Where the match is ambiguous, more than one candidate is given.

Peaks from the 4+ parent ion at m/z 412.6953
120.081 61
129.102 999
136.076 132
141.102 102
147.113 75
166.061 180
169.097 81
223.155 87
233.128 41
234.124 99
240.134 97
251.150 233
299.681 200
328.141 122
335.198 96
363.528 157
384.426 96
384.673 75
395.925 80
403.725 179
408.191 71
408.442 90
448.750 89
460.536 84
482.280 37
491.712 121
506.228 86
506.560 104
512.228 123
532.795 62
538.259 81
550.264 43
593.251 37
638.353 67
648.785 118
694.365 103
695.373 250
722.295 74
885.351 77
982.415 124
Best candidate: IHTGEKPFQCAECGK
Certainty: firm
PTMs: none
Elemental formula: C70H110N20O22S2
Precursor error: -1.5 ppm
Explained intensity: 48%
Bonds covered: 7 of 14
Precursor neutral mass: 1646.752 Da
Order not shown by the fragments: G4-E5, F8-G14
Peak labels: {"imm(F)": 120.081, "y1-H2O": 129.102, "y1": 147.113, "a2": 223.155, "b2": 251.150, "y14++++": 384.426, "y14++++ iso1": 384.673, "precursor-H2O++++": 408.191, "precursor-NH3++++": 408.442, "y9++": 491.712, "y14+++": 512.228, "b5": 538.259, "y12++": 648.785, "y8": 885.351, "y9": 982.415}

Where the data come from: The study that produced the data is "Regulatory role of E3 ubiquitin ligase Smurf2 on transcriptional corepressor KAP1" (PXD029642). The sample under study is from Homo sapiens. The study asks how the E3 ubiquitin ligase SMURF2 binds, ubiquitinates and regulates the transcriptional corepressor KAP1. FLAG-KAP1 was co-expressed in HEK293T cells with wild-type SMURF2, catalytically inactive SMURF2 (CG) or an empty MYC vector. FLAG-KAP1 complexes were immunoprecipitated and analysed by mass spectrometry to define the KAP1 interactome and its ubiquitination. Sample conditions: strain: HEK293T; material: cells; genotype: FLAG-KAP1 overexpression. The proteins had been digested by trypsin. The instrument in this experiment was Q Exactive; ions were fragmented by HCD.